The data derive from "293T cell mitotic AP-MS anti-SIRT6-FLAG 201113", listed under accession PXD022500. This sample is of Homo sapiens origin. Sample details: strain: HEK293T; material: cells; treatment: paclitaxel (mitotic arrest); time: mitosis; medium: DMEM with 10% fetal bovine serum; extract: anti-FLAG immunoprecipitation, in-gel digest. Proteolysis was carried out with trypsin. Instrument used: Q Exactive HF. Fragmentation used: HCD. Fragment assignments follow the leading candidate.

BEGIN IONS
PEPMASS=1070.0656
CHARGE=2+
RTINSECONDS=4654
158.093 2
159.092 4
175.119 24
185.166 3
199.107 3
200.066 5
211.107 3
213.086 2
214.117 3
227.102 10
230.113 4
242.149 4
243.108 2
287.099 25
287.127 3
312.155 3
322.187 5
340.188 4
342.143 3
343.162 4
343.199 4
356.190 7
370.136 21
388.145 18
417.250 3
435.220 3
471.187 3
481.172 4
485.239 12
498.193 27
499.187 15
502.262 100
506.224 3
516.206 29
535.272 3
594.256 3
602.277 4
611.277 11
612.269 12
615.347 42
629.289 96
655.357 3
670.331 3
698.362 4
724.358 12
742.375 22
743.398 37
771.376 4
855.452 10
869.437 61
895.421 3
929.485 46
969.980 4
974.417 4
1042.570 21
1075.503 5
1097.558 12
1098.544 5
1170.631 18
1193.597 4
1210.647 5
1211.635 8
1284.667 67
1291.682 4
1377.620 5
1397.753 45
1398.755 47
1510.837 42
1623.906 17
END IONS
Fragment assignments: 158.093 [y1-NH3] | 159.092 [imm. W] | 175.119 [y1] | 199.107 [internal PT] | 230.113 [internal TQ] | 242.149 [internal QL] | 243.108 [internal NQ] | 287.099 [b2] | 343.199 [internal TQL] | 356.190 [internal INQ] | 370.136 [b3-H2O] | 388.145 [b3] | 485.239 [y4-NH3] | 498.193 [b4-H2O] | 502.262 [y4] | 516.206 [b4] | 611.277 [b5-H2O] | 612.269 [b5-NH3] | 615.347 [y5] | 629.289 [b5] | 724.358 [b6-H2O] | 742.375 [b6] | 743.398 [y6] | 855.452 [b7] | 929.485 [y7] | 1042.570 [y8] | 1097.558 [b9] | 1170.631 [y9] | 1210.647 [b10] | 1284.667 [y10] | 1397.753 [y11] | 1398.755 [y11 13C] | 1510.837 [y12] | 1623.906 [y13]
Candidate peptides: {"D[Carbamidomethyl]NTQLLINQLWQLPTER": 0.60, "[Carbamidomethyl]-DNTQLLINQLWQLPTER": 0.05}
The doubt is over which residue is modified.